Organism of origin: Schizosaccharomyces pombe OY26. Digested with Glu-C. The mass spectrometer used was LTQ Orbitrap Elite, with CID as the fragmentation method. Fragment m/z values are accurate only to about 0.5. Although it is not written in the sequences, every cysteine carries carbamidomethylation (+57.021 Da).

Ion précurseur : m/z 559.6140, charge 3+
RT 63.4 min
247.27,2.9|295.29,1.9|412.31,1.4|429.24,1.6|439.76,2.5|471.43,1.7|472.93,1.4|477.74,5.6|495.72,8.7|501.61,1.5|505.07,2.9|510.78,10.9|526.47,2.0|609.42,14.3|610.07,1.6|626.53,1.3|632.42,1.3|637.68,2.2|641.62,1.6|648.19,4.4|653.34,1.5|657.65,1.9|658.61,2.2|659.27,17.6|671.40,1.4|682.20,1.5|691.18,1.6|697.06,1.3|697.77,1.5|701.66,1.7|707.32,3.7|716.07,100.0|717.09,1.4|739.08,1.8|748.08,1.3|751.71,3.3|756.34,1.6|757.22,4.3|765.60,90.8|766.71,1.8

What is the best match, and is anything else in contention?
MKDLRNVSTGDVNVE
Reliability: 0.99

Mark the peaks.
{"y2": 247.27, "b12+++": 439.76, "b13+++": 477.74, "b14+++": 510.78, "b11++": 609.42, "b12++": 659.27, "b13++": 716.07, "b14++": 765.60}